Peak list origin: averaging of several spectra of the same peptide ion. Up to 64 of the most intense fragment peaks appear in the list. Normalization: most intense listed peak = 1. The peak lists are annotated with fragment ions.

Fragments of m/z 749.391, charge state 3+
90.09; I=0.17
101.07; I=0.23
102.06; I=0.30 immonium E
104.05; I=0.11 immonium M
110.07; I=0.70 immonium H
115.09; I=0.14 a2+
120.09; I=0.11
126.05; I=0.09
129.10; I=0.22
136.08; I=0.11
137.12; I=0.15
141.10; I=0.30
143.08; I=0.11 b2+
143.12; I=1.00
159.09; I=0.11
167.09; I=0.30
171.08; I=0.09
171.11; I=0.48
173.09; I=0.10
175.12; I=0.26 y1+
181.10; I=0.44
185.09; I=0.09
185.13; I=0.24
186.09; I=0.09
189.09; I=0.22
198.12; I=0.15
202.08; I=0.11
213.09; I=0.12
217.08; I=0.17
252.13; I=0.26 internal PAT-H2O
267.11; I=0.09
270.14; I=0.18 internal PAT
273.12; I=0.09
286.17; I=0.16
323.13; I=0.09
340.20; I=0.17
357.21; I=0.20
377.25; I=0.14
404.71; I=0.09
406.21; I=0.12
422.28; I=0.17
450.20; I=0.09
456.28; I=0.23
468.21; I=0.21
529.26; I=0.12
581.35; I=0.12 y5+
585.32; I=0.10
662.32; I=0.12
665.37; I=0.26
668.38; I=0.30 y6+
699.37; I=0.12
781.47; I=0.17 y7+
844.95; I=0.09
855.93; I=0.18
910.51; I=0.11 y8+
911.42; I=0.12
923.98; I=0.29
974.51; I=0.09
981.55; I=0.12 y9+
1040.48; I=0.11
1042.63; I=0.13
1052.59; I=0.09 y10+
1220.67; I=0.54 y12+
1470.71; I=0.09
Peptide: AAPATVPSMEAPAAAEISGHIVR
Certainty: probable, 90%
Modified residues: none
Elemental formula: C97H160N28O31S
Theoretical neutral mass: 2245.1525 Da
Share of listed intensity explained: 29%
Bonds covered: 9 of 22
Order taken from the database: P3-A11, P12-A13, G19-V22

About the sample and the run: Source species: Escherichia coli. The data were collected using HCD fragmentation.